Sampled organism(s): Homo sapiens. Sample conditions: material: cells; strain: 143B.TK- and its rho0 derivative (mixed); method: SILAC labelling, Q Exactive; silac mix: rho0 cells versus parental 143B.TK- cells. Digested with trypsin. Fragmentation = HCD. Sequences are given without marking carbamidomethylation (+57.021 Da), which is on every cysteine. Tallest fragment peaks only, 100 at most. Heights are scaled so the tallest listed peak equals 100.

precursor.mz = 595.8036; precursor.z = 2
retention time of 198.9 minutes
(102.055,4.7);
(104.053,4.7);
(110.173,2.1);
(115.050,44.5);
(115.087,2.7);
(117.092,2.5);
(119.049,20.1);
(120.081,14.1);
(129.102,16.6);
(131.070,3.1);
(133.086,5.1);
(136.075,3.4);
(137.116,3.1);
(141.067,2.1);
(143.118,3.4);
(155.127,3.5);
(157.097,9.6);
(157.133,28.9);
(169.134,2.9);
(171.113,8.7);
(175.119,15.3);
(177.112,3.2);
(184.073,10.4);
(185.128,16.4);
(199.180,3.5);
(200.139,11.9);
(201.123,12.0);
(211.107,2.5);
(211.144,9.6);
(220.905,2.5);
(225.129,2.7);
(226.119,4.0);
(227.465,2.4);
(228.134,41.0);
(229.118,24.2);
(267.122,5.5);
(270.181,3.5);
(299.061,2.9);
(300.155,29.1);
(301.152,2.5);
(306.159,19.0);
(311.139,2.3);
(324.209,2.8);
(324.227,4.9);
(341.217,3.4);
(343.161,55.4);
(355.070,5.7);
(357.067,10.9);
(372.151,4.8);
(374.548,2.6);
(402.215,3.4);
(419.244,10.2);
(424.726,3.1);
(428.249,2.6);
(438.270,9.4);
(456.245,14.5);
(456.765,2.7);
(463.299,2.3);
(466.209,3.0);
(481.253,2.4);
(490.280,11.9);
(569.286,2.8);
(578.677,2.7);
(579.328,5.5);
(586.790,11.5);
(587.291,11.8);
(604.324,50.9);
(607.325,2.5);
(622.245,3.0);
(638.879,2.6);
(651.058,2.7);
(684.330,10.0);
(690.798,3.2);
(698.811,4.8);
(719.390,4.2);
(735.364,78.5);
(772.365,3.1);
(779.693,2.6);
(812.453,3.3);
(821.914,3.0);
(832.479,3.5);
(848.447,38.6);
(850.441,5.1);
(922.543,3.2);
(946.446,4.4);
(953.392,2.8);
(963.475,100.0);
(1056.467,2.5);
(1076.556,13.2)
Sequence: [+43.0058]-AIDLMNALMR
Probability correct: 0.99
Also possible: none found
Modified residues: carbamylation on the N-terminus; Formula: C49H87N15O15S2; Error: -1.8 ppm; Residues the ladder does not order: none
Ions assigned:
* 963.475 = y8
* 735.364 = y6
* 343.161 = b3
* 604.324 = y5
* 115.050 = b1
* 228.134 = b2
* 848.447 = y7
* 157.133 = internal AL-CO
* 229.118 = internal ID
* 306.159 = y2
* 185.128 = internal AL
* 175.119 = y1
* 456.245 = b4
* 1076.556 = y9
* 201.123 = internal ID-CO
* 200.139 = a2
* 490.280 = y4
* 587.291 = b5
* 419.244 = y3
* 104.053 = Imm-M
* 946.446 = y8-NH3
* 402.215 = y3-NH3
* 772.365 = b7
* 424.726 = y7 2+
* 428.249 = a4